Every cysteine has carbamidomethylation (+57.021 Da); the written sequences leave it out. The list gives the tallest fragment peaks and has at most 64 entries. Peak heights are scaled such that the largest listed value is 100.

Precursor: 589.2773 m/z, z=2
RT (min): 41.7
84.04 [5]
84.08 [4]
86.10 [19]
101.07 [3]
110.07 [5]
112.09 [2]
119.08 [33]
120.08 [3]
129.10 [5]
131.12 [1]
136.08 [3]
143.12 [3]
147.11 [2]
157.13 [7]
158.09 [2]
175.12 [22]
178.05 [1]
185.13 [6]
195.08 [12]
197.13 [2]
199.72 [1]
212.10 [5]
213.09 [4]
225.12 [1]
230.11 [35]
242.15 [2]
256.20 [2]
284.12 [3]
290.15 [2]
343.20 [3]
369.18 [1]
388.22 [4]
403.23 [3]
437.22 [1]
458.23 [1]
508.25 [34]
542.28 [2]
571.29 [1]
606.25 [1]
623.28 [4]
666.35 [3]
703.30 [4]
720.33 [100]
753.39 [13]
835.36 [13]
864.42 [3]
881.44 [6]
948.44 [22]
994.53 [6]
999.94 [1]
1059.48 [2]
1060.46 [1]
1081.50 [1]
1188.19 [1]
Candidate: TQLDPDAFDR, confident
Modified residues: none | Molecular formula: C50H76N14O19 | Precursor error: -0.9 ppm | Share of listed intensity explained: 68% | Backbone bonds with an ion: 8 of 9 | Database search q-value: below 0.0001 | Protein: Vesicle-fusing ATPase (G4VMW9) | Observed mass: 1176.540 Da | Order not shown by the fragments: T1-Q2
Peak annotations:
84.04 [5] = Imm-Q-NH3
84.08 [4] = n/a
86.10 [19] = Imm-L/I
101.07 [3] = Imm-Q
110.07 [5] = n/a
112.09 [2] = Imm-R-NH3
119.08 [33] = n/a
120.08 [3] = Imm-F
129.10 [5] = n/a
131.12 [1] = n/a
136.08 [3] = n/a
143.12 [3] = n/a
147.11 [2] = n/a
157.13 [7] = n/a
158.09 [2] = y1-NH3
175.12 [22] = y1
178.05 [1] = n/a
185.13 [6] = n/a
195.08 [12] = n/a
197.13 [2] = n/a
199.72 [1] = n/a
212.10 [5] = b2-H2O
213.09 [4] = b2-NH3
225.12 [1] = n/a
230.11 [35] = b2
242.15 [2] = internal-QL
256.20 [2] = n/a
284.12 [3] = internal-PDA
290.15 [2] = y2
343.20 [3] = b3
369.18 [1] = n/a
388.22 [4] = n/a
403.23 [3] = n/a
437.22 [1] = y3
458.23 [1] = b4
508.25 [34] = y4
542.28 [2] = n/a
571.29 [1] = n/a
606.25 [1] = y5-NH3
623.28 [4] = y5
666.35 [3] = n/a
703.30 [4] = y6-NH3
720.33 [100] = y6
753.39 [13] = n/a
835.36 [13] = y7
864.42 [3] = n/a
881.44 [6] = n/a
948.44 [22] = y8
994.53 [6] = n/a
999.94 [1] = n/a
1059.48 [2] = y9-NH3
1060.46 [1] = n/a
1081.50 [1] = n/a
1188.19 [1] = n/a

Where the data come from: Taxon: Schistosoma mansoni. The enzyme used for digestion was trypsin.